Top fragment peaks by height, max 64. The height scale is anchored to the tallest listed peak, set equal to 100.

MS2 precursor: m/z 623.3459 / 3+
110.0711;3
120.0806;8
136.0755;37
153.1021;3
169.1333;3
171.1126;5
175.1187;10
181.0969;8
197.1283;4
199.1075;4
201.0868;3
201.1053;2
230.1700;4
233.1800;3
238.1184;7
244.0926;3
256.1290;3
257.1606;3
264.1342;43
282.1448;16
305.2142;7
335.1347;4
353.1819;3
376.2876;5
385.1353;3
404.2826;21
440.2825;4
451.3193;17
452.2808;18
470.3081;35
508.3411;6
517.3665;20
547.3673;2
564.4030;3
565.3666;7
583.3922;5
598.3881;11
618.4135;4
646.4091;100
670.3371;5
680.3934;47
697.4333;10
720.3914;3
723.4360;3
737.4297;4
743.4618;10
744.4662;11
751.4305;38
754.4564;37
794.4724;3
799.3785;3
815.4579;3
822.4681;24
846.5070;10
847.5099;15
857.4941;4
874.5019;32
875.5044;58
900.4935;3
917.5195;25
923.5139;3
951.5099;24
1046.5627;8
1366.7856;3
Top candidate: [TMTpro]-FLDAAEYGNIPVVR (confidence 0.99)
Modified residues: a TMTpro tag on the N-terminus
Chemical formula: C80[13C]7H135N19[15N]2O24
Calculated mass: 1867.0164 Da
Explained intensity: 45%
Cleavages seen: 11 of 13
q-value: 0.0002
Measured neutral mass: 1867.016 Da
Residues whose order the peaks leave open: P11-V13
Fragment matches: 175.1187 y1 | 470.3081 y4 | 583.3922 y5 | 697.4333 y6 | 754.4564 y7 | 917.5195 y8 | 1046.5627 y9 | 452.2808 b1 | 565.3666 b2 | 680.3934 b3 | 751.4305 b4 | 822.4681 b5 | 951.5099 b6 | 257.1606 y2-NH3 | 737.4297 y7-NH3 | 900.4935 y8-NH3 | 723.4360 a4 | 794.4724 a5 | 923.5139 a6 | 169.1333 PV-CO internal | 197.1283 PV internal | 201.0868 AE internal | 335.1347 YGN internal | 120.0806 imm F | 136.0755 imm Y | 305.2142 cleaved tag

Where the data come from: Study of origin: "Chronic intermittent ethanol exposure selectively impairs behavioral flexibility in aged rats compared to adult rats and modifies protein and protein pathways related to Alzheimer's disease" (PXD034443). Sample species: Rattus norvegicus. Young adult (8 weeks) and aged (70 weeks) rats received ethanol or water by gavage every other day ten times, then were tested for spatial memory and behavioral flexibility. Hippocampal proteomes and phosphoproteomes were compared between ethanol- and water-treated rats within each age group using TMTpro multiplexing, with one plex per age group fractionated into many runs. Recorded for this sample: material: hippocampus; time: aged (70 weeks old at start); tmt mix: ethanol gavage and water gavage rats; fraction: 17. Proteolysis was carried out with trypsin. Instrument for these spectra: Q Exactive HF.